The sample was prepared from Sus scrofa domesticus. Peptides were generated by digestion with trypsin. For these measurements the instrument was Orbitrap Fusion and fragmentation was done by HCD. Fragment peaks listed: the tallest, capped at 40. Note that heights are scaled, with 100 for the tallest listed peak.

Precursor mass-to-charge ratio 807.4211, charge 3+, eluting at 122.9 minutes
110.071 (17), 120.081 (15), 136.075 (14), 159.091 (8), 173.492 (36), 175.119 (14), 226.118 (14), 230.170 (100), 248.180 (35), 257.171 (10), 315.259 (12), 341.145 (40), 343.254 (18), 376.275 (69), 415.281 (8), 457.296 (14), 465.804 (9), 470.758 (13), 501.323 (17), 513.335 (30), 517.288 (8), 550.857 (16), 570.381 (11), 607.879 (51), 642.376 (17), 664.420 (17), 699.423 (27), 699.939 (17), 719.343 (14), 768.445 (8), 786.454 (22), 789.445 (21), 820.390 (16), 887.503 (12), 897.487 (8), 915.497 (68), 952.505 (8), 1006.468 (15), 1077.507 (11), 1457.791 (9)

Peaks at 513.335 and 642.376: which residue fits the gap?
The match is glutamate (E): gap 129.041, residue mass 129.043.

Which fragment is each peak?
110.071 -> immonium H; 120.081 -> immonium F; 136.075 -> immonium Y; 226.118 -> int(PQ); 230.170 -> cleaved tag; 257.171 -> y2++; 315.259 -> a1; 341.145 -> int(PQD); 343.254 -> b1; 376.275 -> y1; 457.296 -> b2; 513.335 -> y2; 570.381 -> b3; 642.376 -> y3; 699.423 -> b4; 768.445 -> b5-H2O; 786.454 -> b5; 789.445 -> y4; 887.503 -> a6; 897.487 -> b6-H2O; 915.497 -> b6; 952.505 -> y5

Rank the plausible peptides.
  (tmt)-INLESEPQDVNYFEHK(tmt) (0.99)

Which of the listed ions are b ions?
b1, b2, b3, b4, b5 and b6.

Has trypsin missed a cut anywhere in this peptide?
Missed cleavages: none.

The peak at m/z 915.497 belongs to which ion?
The signal at m/z 915.497 corresponds to b6, namely the first 6 residues (INLESE), charge 1+.

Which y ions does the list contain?
y1, y2, y3, y4 and y5.